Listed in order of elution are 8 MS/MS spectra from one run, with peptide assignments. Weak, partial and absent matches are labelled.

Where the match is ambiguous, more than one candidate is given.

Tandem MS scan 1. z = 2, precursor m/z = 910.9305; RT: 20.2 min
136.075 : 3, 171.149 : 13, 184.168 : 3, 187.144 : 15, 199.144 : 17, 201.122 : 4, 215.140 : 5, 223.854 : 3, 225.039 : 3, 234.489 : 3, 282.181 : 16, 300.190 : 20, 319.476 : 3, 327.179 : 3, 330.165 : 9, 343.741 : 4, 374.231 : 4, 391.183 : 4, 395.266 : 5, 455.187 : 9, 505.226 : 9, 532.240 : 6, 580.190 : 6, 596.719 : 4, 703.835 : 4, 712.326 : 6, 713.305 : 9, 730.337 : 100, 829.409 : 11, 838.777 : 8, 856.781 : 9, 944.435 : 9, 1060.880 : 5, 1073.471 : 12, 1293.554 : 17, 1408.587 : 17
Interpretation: VVTIDGYEDVPQNDEK
Confidence in the match: almost certain, 99%
Alternatives: nothing close
Calculated monoisotopic mass: 1819.8476 Da; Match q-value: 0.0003; Observed mass: 1819.846 Da
Interpreted peaks: [(136.08, "immonium Y"), (171.15, "a2"), (187.14, "int(TI-CO)"), (199.14, "b2"), (201.12, "int(VT)"), (215.14, "int(TI)"), (282.18, "b3-H2O"), (300.19, "b3"), (330.17, "int(TID)"), (391.18, "y3"), (395.27, "b4-H2O"), (455.19, "int(PQND)"), (505.23, "y4"), (712.33, "y6-H2O"), (713.31, "y6-NH3"), (730.34, "y6"), (829.41, "y7"), (944.44, "y8"), (1073.47, "y9"), (1293.55, "y11"), (1408.59, "y12")]

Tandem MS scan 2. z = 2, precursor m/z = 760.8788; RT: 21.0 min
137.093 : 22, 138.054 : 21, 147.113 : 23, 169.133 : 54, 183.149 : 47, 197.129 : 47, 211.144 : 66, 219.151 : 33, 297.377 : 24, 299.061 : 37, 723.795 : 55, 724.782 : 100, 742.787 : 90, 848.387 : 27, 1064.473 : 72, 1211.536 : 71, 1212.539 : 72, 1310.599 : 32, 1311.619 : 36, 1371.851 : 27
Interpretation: LPVFSEEESEQVK
Confidence in the match: highly likely, 90%
Alternatives: nothing close
Calculated monoisotopic mass: 1519.7406 Da; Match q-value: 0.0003; Observed mass: 1519.743 Da
Interpreted peaks: [(147.11, "y1"), (183.15, "a2"), (211.14, "b2"), (848.39, "y7"), (1064.47, "y9"), (1211.54, "y10"), (1212.54, "y10 isotope"), (1310.60, "y11")]

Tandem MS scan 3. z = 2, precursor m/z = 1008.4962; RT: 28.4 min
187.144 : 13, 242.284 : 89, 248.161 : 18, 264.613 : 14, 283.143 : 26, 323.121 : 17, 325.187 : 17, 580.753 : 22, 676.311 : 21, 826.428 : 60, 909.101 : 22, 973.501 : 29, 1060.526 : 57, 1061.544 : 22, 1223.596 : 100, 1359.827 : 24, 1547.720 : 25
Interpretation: FYTGPQVYSFGTGLSYTK
Confidence in the match: highly likely, 90%
Alternatives: nothing close
Calculated monoisotopic mass: 2014.9676 Da; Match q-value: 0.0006; Observed mass: 2014.978 Da
Interpreted peaks: [(248.16, "y2"), (283.14, "a2"), (325.19, "int(PQV)"), (676.31, "b6-H2O"), (826.43, "y8"), (973.50, "y9"), (1060.53, "y10"), (1223.60, "y11")]

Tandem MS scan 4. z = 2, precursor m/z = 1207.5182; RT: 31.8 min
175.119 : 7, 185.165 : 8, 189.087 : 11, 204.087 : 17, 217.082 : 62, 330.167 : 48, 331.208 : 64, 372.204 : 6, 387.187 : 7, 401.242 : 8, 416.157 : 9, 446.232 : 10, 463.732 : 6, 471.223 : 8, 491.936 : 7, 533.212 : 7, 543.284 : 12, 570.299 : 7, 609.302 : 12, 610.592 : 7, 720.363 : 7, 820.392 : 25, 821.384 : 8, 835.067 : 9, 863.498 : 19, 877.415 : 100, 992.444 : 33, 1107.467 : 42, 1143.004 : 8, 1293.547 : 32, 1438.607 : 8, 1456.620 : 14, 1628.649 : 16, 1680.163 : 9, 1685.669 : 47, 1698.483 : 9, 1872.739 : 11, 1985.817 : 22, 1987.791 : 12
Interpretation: SELVGGWGGDYWDDGPNYDGVR
Confidence in the match: almost certain, 99%
Alternatives: nothing close
Calculated monoisotopic mass: 2413.0247 Da; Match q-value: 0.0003; Observed mass: 2413.022 Da
Interpreted peaks: [(175.12, "y1"), (189.09, "a2"), (217.08, "b2"), (330.17, "b3"), (331.21, "y3"), (416.16, "int(WGGD)"), (446.23, "y4"), (543.28, "b6"), (609.30, "y5"), (820.39, "y7"), (877.42, "y8"), (992.44, "y9"), (1107.47, "y10"), (1293.55, "y11"), (1438.61, "y12-H2O"), (1456.62, "y12"), (1628.65, "y14"), (1685.67, "y15"), (1985.82, "y18")]

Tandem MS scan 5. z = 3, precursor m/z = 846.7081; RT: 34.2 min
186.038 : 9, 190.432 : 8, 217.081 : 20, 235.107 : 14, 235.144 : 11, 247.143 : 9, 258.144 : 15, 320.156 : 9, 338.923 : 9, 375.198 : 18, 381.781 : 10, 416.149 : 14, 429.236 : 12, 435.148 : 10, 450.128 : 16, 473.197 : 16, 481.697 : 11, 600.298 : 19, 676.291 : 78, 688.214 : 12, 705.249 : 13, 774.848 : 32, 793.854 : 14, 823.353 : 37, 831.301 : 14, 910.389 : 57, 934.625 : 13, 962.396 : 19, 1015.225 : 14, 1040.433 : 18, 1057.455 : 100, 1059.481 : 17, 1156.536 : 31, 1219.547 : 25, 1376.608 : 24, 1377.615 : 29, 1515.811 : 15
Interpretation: C[Carbamidomethyl]SDSPGTSGLSLGYVFSFGEDNNK
Confidence in the match: highly likely, 90%
Alternatives: nothing close
Calculated monoisotopic mass: 2537.1016 Da; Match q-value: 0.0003; Observed mass: 2537.102 Da
Interpreted peaks: [(235.11, "int(FS)"), (247.14, "int(VF)"), (258.14, "int(SGL)"), (375.20, "y3"), (450.13, "b4"), (473.20, "y4-NH3"), (676.29, "y6"), (705.25, "b7"), (823.35, "y7"), (910.39, "y8"), (1040.43, "y9-NH3"), (1057.46, "y9"), (1376.61, "y12"), (1377.62, "y12 isotope")]

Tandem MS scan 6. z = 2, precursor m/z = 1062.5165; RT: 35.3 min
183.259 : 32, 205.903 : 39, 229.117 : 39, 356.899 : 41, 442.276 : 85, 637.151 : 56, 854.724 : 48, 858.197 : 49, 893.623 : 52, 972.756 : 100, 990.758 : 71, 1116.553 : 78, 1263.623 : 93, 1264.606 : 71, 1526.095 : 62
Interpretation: DLIGPAMYFGLM[Oxidation]GDGQPIGR
Confidence in the match: about even, 60%
Alternatives: nothing close
Observed mass: 2123.018 Da
Interpreted peaks: [(229.12, "b2"), (442.28, "y4"), (1116.55, "y11"), (1263.62, "y12")]

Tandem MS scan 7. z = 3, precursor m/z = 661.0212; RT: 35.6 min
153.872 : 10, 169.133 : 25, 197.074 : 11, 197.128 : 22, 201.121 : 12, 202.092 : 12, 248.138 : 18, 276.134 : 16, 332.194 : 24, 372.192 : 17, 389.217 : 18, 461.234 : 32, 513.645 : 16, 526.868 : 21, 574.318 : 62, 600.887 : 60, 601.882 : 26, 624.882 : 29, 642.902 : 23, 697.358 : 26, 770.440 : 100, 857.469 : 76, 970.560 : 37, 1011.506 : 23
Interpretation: QFLLGSSFMISPVLEQGK
Confidence in the match: highly likely, 90%
Alternatives: nothing close
Calculated monoisotopic mass: 1980.0390 Da; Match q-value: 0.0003; Observed mass: 1980.042 Da
Interpreted peaks: [(169.13, "int(PV-CO)"), (197.13, "int(PV)"), (201.12, "int(IS)"), (248.14, "a2"), (276.13, "b2"), (332.19, "y3"), (372.19, "b3-NH3"), (389.22, "b3"), (461.23, "y4"), (574.32, "y5"), (770.44, "y7"), (857.47, "y8"), (970.56, "y9"), (1011.51, "b9")]

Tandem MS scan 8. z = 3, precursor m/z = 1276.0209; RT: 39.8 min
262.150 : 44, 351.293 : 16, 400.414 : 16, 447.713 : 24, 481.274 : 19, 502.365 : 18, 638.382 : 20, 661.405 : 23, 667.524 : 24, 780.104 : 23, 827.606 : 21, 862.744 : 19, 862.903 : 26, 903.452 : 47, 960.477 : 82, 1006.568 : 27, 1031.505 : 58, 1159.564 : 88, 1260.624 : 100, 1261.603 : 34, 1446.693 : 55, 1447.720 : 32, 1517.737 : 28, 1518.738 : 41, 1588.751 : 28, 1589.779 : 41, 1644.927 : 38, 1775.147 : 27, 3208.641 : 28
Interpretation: GPNSITPNILKPDLIAPGVNILAAWTGAAGPTGLASDSR
Confidence in the match: highly likely, 90%
Alternatives: nothing close
Calculated monoisotopic mass: 3825.0425 Da; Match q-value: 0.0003; Observed mass: 3825.041 Da
Interpreted peaks: [(262.15, "y2"), (481.27, "int(PGVNI)"), (903.45, "y9"), (960.48, "y10"), (1006.57, "b20++"), (1031.51, "y11"), (1159.56, "y13"), (1260.62, "y14"), (1446.69, "y15"), (1517.74, "y16"), (1518.74, "y16 isotope"), (1588.75, "y17"), (1644.93, "b16")]

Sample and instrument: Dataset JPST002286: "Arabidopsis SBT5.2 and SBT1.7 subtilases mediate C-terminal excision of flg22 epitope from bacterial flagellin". Conditions of this sample: organism: Arabidopsis thaliana; strain: Columbia; material: native 2D gel piece of submerged culture medium; genotype: wild type; medium: B5 liquid medium with 1% sucrose; extract: in-gel Lys-C/trypsin digest. Digested with trypsin. Run on Q Exactive, fragmented with HCD.